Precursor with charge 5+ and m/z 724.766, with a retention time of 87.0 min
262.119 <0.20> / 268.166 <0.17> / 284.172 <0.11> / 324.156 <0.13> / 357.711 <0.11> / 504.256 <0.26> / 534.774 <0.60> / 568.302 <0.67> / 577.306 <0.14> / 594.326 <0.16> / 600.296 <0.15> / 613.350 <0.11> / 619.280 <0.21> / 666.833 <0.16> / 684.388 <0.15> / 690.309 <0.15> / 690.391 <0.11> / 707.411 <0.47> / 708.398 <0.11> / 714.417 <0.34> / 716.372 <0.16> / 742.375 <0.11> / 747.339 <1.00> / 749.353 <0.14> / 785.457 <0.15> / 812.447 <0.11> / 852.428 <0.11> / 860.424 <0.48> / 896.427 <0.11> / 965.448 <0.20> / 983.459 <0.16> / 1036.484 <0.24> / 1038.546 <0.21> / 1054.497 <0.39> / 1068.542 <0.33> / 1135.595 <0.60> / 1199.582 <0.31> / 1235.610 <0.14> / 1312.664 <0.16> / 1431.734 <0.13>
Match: SPLAHAGDFSAPVAFFQGDQDKVVPPEQAVVMHK
Est. probability: 90%
Calculated monoisotopic mass: 3618.7929 Da
Explained intensity: 37%
Cleavages seen: 11 of 33
Organism: Chlamydomonas reinhardtii
Measured neutral mass: 3618.794 Da
Residues the ladder does not order: S1-A6, G7-D8, P12-V24, P26-E27, V30-M32, H33-K34
Marked peaks: [(284.172, "y2 +HK"), (613.350, "y5 +VVM"), (684.388, "y6 +A"), (812.447, "y7 +Q"), (1038.546, "y9 +PE"), (1135.595, "y10 +P"), (568.302, "y10^2"), (577.306, "b6"), (749.353, "b8 +GD"), (896.427, "b9 +F"), (983.459, "b10 +S"), (1054.497, "b11 +A"), (965.448, "b10-H2O"), (1036.484, "b11-H2O"), (268.166, "internal APV"), (324.156, "internal PPE")]

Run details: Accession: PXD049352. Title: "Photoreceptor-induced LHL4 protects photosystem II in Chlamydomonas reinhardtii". Sample organism: Chlamydomonas reinhardtii. Digestion of the proteins employed trypsin. The instrument in this experiment was Orbitrap Exploris 480.